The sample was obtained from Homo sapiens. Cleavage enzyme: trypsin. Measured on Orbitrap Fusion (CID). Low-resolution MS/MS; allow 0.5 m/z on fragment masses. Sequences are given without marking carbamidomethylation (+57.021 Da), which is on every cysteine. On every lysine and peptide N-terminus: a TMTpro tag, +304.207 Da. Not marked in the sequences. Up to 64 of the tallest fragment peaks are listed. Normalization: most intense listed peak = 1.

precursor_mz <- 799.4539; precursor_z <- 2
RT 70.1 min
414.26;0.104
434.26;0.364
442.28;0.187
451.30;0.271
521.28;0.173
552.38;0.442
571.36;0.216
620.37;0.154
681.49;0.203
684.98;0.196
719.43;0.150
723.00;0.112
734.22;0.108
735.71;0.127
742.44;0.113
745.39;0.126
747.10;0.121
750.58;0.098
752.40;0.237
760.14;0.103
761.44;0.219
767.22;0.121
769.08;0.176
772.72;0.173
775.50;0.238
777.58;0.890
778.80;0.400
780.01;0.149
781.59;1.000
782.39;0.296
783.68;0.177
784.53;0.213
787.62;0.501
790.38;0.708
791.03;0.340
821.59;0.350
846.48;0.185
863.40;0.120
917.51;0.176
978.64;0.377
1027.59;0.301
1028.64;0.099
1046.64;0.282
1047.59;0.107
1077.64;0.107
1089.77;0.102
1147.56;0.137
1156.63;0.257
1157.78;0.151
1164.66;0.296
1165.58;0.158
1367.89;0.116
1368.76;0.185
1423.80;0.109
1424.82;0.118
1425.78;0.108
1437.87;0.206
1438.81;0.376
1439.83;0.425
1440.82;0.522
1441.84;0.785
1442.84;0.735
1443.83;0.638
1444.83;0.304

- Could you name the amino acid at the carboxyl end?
  Lysine, written K.

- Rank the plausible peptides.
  {"ESVGGSPQTK": "99%"}

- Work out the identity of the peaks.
  y1+ = 451.30, y2+ = 552.38, y4+ = 777.58, y7+ = 978.64, y8+ = 1077.64, y9+ = 1164.66, b1+ = 434.26, b2+ = 521.28, b3+ = 620.37, b6+ = 821.59, b8+ = 1046.64, b9+ = 1147.56, y5-H2O+ = 846.48, precursor-H2O++ = 790.38, b8+ isotope = 1047.59, y9+ isotope = 1165.58

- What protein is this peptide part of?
  Dematin (DMTN, Q08495), residues 151 to 160.

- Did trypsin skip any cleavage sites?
  None present.

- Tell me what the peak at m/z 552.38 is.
  The peak at m/z 552.38 is y2+: the last 2 residues (TK), charge 1+.